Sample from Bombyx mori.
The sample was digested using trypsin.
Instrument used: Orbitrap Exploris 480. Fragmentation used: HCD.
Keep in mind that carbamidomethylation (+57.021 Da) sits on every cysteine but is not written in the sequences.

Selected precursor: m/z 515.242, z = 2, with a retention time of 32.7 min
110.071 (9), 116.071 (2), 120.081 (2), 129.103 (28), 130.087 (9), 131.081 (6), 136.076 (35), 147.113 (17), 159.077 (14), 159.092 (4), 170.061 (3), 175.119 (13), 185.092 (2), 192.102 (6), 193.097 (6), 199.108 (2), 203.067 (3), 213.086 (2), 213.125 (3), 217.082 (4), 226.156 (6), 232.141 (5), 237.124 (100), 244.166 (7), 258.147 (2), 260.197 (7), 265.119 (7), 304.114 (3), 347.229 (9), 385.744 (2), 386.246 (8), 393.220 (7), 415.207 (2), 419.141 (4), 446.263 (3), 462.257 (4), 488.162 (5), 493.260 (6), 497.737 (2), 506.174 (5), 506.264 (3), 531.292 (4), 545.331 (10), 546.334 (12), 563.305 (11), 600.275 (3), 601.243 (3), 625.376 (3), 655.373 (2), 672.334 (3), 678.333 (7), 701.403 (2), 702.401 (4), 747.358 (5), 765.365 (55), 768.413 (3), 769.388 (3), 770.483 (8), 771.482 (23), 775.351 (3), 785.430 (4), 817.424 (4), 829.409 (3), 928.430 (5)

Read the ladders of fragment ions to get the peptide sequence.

Since the precursor at m/z 515.242 has charge 2+, its neutral mass is 1028.469 Da.

The y series is read from the C-terminus and starts from water plus a proton (19.018):
y1 147.113: +128.095 = K
y2 260.197: +113.084 = L/I
y3 347.229: +87.032 = S
y4 462.257: +115.028 = D
y5 563.305: +101.048 = T
y6 678.333: +115.028 = D
y7 765.365: +87.032 = S
y8 928.430: +163.065 = Y
From the end of the y ladder to the whole peptide (MH+): 101.05 = T

The matched peptide reads TYSDTDSLK and has a calculated mass of 1028.466 Da. The ladders do not distinguish L from I.

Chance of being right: 0.99
Ions assigned:
- y1-H2O, 129.103
- y1-NH3, 130.087
- imm Y, 136.076
- y1, 147.113
- int. SD, 203.067
- int. DT, 217.082
- a2, 237.124
- y2, 260.197
- b2, 265.119
- int. SDT, 304.114
- y3, 347.229
- int. SDTD, 419.141
- y4, 462.257
- y5, 563.305
- y6, 678.333
- y7-H2O, 747.358
- y7, 765.365
- y8, 928.430